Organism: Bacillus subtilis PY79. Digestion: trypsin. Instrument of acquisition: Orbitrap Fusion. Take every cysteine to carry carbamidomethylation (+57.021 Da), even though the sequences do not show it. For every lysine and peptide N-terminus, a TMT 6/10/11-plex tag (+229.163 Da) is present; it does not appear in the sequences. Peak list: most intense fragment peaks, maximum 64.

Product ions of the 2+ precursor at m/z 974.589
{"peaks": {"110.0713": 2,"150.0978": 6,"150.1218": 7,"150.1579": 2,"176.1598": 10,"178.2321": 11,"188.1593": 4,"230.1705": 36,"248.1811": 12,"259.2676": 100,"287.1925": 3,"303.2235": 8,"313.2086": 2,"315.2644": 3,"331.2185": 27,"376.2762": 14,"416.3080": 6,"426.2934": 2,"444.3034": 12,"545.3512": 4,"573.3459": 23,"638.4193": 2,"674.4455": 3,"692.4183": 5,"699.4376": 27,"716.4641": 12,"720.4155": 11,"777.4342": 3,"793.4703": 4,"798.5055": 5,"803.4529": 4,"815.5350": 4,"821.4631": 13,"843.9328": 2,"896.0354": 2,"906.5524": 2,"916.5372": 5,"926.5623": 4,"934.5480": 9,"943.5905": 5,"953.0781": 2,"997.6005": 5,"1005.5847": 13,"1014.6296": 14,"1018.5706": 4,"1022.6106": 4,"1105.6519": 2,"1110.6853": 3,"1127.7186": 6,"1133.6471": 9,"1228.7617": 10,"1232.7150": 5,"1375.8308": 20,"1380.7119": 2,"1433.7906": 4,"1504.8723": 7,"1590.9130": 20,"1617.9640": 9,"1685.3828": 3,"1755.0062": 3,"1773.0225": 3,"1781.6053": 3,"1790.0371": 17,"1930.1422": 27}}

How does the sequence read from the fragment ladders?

Since the precursor at m/z 974.589 has charge 2+, its neutral mass is 1947.163 Da.

For the y series, read from the C-terminus and start from water plus a proton (19.018):
y1 376.2762: +357.2584 = K(+229.16)
y? 716.4641: +340.1879 = a gap of unknown composition
y? 815.5350: +99.0709 = V
y? 943.5905: +128.0555 = Q
y? 1014.6296: +71.0391 = A
y? 1127.7186: +113.0890 = L/I
y? 1228.7617: +101.0431 = T
y? 1375.8308: +147.0691 = F
y? 1504.8723: +129.0415 = E
y? 1617.9640: +113.0917 = L/I
Last y ion to MH+: 330.21 = T with the terminal +229.16

The b series is read from the N-terminus and starts from a proton (1.007):
b1 331.2185: +330.2112 = T with the terminal +229.16
b2 444.3034: +113.0849 = L/I
b3 573.3459: +129.0425 = E
b4 720.4155: +147.0696 = F
b5 821.4631: +101.0476 = T
b6 934.5480: +113.0849 = L/I
b7 1005.5847: +71.0367 = A
b8 1133.6471: +128.0624 = Q
b9 1232.7150: +99.0679 = V

Sequence with mass gaps: TLEFTLAQV{340.1879}K. Read L as L or I.

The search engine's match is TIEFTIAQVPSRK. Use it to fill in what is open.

PSR accounts for the 340.1879 gap (calc. 340.186).
Its calculated mass is 1947.156 Da, and the precursor gives 1947.163.

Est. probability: 0.99
Assigned peaks:
  376.2762 y1 +K
  716.4641 y4 +PSR
  815.5350 y5 +V
  943.5905 y6 +Q
  1014.6296 y7 +A
  1127.7186 y8 +I
  1228.7617 y9 +T
  1375.8308 y10 +F
  1504.8723 y11 +E
  1617.9640 y12 +I
  331.2185 b1 +T
  444.3034 b2 +I
  573.3459 b3 +E
  720.4155 b4 +F
  821.4631 b5 +T
  934.5480 b6 +I
  1005.5847 b7 +A
  1133.6471 b8 +Q
  1232.7150 b9 +V
  699.4376 y4-NH3
  798.5055 y5-NH3
  926.5623 y6-NH3
  997.6005 y7-NH3
  1110.6853 y8-NH3
  426.2934 b2-H2O
  803.4529 b5-H2O
  916.5372 b6-H2O
  303.2235 a1
  416.3080 a2
  545.3512 a3
  692.4183 a4
  793.4703 a5
  906.5524 a6
  1105.6519 a8
  230.1705 tag ion